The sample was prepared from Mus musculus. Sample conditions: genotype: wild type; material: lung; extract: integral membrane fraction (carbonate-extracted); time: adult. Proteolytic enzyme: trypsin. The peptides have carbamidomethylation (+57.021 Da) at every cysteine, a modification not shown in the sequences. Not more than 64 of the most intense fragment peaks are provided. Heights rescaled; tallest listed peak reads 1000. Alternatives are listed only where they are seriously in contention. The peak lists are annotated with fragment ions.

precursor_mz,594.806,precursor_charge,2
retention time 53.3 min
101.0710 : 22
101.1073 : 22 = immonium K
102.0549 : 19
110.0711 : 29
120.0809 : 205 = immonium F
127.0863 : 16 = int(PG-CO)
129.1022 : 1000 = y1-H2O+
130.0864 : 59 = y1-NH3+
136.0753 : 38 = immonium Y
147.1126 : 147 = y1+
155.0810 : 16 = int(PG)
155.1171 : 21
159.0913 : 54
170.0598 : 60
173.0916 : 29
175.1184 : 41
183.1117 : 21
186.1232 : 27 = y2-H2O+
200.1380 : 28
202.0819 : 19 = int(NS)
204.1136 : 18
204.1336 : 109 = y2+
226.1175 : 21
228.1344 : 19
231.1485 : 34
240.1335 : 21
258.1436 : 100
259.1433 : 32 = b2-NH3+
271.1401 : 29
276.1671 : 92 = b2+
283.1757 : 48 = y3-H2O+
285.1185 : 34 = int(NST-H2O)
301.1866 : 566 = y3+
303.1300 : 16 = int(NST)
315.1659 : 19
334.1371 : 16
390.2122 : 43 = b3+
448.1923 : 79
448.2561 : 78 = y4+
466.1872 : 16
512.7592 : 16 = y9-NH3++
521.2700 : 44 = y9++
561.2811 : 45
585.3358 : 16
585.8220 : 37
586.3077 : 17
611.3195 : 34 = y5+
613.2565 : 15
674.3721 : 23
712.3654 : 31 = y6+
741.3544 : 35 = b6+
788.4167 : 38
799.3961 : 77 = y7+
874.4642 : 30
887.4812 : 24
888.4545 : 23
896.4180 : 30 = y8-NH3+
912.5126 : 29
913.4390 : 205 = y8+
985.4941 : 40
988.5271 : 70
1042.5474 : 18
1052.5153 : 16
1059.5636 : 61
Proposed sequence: FKNSTYFPGK
Probability correct: 0.99
PTMs: none
Formula: C57H81N13O15
Calculated mass: 1187.5975 Da
Matched intensity: 72%
Backbone bonds with an ion: 9 of 9
Order not fixed by the main ion series: none
Probable second peptide in the scan: KATVNLLGDEK, charge 2, m/z 594.34; its peaks: 200.14 b2+ | 674.37 y6+ | 788.42 y7+ | 887.48 y8+ | 912.51 b9+ | 988.53 y9+ | 1059.56 y10+